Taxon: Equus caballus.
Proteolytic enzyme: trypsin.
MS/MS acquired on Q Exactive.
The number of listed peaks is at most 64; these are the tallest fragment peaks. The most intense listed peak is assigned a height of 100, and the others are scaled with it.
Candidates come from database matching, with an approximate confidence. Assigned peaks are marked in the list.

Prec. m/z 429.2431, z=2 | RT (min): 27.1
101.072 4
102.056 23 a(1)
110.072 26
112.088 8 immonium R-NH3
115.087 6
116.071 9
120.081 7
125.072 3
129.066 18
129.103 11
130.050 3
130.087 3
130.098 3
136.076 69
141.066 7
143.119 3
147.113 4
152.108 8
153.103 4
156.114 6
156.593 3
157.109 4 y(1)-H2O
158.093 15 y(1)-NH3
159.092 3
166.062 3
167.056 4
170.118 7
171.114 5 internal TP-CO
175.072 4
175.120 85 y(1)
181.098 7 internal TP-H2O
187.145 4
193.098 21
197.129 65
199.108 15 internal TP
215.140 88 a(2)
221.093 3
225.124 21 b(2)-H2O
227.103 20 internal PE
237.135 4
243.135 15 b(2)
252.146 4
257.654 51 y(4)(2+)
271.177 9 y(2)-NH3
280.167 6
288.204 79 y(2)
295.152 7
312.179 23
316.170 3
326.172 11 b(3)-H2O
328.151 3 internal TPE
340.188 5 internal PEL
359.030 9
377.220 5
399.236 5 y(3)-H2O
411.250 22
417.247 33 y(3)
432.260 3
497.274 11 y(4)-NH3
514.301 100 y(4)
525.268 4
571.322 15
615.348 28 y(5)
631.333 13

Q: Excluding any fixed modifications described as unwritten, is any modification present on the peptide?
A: No, none.

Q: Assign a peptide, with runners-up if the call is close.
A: ELTPELR
Confidence in the match: very strong, 99%

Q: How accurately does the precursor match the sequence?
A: Theory gives m/z 429.2400; the error is then +7.2 ppm.